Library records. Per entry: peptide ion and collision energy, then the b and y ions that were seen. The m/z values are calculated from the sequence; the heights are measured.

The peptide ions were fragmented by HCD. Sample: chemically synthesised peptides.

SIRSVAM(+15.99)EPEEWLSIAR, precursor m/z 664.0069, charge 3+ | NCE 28
175.119 <18> <y1>
201.123 <22> <b2>
246.156 <16> <y2>
272.166 <6> <b5(2+)>
359.240 <15> <y3>
381.202 <22> <b7(2+)>
445.724 <12> <b8(2+)>
446.272 <61> <y4>
494.250 <15> <b9(2+)>
543.325 <11> <b5>
550.790 <100> <y9(2+)>
558.771 <16> <b10(2+)>
559.356 <57> <y5>
614.362 <31> <b6>
716.332 <11> <b12(2+)>
745.436 <54> <y6>
761.397 <39> <b7>
874.478 <51> <y7>
890.440 <75> <b8>
987.493 <20> <b9>
1003.521 <20> <y8>
1100.573 <53> <y9>
1116.535 <11> <b10>
1245.578 <14> <b11>

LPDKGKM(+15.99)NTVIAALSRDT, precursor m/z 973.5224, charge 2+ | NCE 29
211.144 <24> <b2>
326.171 <23> <b3>
391.194 <8> <y3>
454.266 <56> <b4>
478.226 <29> <y4>
511.287 <24> <b5>
591.310 <22> <y5>
639.382 <46> <b6>
662.347 <30> <y6>
733.384 <58> <y7>
786.418 <9> <b7>
810.941 <100> <y15(2+)>
846.468 <52> <y8>
868.454 <52> <y16(2+)>
913.993 <46> <b17(2+)>
916.980 <82> <y17(2+)>
945.536 <29> <y9>
1046.584 <28> <y10>
1100.577 <15> <b10>
1160.627 <39> <y11>
1213.661 <12> <b11>
1307.662 <28> <y12>
1492.779 <33> <y14>

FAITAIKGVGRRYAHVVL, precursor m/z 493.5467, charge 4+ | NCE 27
132.102 <25> <y1>
219.113 <40> <b2>
231.170 <14> <y2>
332.197 <3> <b3>
429.253 <1> <y7(2+)>
433.245 <1> <b4>
452.274 <1> <y12(3+)>
489.968 <3> <y13(3+)>
502.296 <2> <b14(3+)>
513.647 <9> <y14(3+)>
547.330 <56> <y15(3+)>
547.983 <40> <b15(3+)>
581.006 <30> <b16(3+)>
585.025 <100> <y16(3+)>
585.349 <96> <y10(2+)>
608.704 <73> <y17(3+)>
613.859 <13> <y11(2+)>
614.028 <15> <b17(3+)>
617.366 <2> <b6>
677.907 <14> <y12(2+)>
734.449 <9> <y13(2+)>
769.968 <23> <y14(2+)>
820.491 <34> <y15(2+)>
821.470 <19> <b15(2+)>
857.499 <1> <y7>
871.005 <3> <b16(2+)>

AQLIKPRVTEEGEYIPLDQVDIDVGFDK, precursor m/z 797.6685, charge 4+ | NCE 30
147.113 <6> <y1>
200.103 <23> <b2>
262.140 <9> <y2>
313.187 <34> <b3>
409.208 <7> <y3>
426.271 <9> <b4>
466.230 <23> <y4>
504.256 <1> <y9(2+)>
565.298 <20> <y5>
576.649 <1> <b15(3+)>
633.364 <1> <b11(2+)>
661.875 <5> <b12(2+)>
680.325 <22> <y6>
726.396 <61> <b13(2+)>
730.867 <29> <y13(2+)>
760.746 <1> <b20(3+)>
793.409 <19> <y7>
807.928 <100> <b14(2+)>
864.470 <77> <b15(2+)>
908.436 <74> <y8>
969.538 <6> <b17(2+)>
1007.504 <26> <y9>
1026.494 <5> <y18(2+)>
1027.052 <11> <b18(2+)>
1039.543 <2> <y27(3+)>
1091.081 <9> <b19(2+)>
1135.563 <8> <y10>
1250.590 <19> <y11>
1363.674 <5> <y12>
1451.785 <5> <b13>
1460.727 <7> <y13>
1614.849 <2> <b14>
1727.933 <1> <b15>